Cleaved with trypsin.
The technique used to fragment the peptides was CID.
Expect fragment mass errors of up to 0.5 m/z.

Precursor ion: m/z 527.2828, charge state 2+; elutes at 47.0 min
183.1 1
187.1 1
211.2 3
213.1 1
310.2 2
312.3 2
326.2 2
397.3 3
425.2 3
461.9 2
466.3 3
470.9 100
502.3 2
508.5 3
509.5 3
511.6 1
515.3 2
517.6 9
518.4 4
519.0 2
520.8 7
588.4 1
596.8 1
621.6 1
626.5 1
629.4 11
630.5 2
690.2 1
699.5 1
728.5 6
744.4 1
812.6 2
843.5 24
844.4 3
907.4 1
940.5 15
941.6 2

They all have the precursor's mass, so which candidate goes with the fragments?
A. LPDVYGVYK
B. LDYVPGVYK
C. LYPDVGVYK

A fits best. Matched ions (b and y): 13 for A, 7 for B and 7 for C.

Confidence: 99%
Annotation:
- b_2, 211.2
- y_2, 310.2
- a_4, 397.3
- b_4, 425.2
- y_4, 466.3
- y_8++, 470.9
- y_5, 629.4
- y_5 13C, 630.5
- y_6, 728.5
- b_7, 744.4
- y_7, 843.5
- y_7 13C, 844.4
- y_8, 940.5
- y_8 13C, 941.6